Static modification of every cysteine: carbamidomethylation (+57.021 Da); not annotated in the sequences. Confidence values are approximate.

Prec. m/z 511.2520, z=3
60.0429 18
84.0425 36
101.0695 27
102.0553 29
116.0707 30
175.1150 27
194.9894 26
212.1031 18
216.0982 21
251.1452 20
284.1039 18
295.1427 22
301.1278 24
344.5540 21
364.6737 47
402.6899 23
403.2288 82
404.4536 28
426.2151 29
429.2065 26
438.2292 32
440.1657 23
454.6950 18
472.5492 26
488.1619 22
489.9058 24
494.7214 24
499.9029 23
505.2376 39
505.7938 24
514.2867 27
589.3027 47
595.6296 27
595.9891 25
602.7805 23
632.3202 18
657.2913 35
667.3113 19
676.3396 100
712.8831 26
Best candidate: YHLENAQSWLDR
Posterior probability: 0.99
Alternative assignments: none in contention
Mods: none
Elemental formula: C68H98N20O21
Precursor mass error: +8.2 ppm
Matched intensity: 39%
Protein: Phenylacetate-CoA oxygenase subunit PaaI (paaC, I3RB87)
Protein's organism: Haloferax mediterranei
Observed mass: 1530.734 Da
Order not fixed by the main ion series: Y1-H2, L3-N5, L10-R12
Interpreted peaks:
mz,ion
403.23,y3 +LDR
589.30,y4 +W
676.34,y5 +S
438.23,y7++ +AQ
301.13,b2 +YH
657.29,b5 +LEN
364.67,b6++ +A
505.24,prec-H2O+++
101.07,imm(Q)
102.06,imm(E)

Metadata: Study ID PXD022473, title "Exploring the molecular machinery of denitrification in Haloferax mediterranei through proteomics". Organism(s): Haloferax mediterranei ATCC 33500. Peptides were produced with trypsin as the protease. The fragments were produced by CID.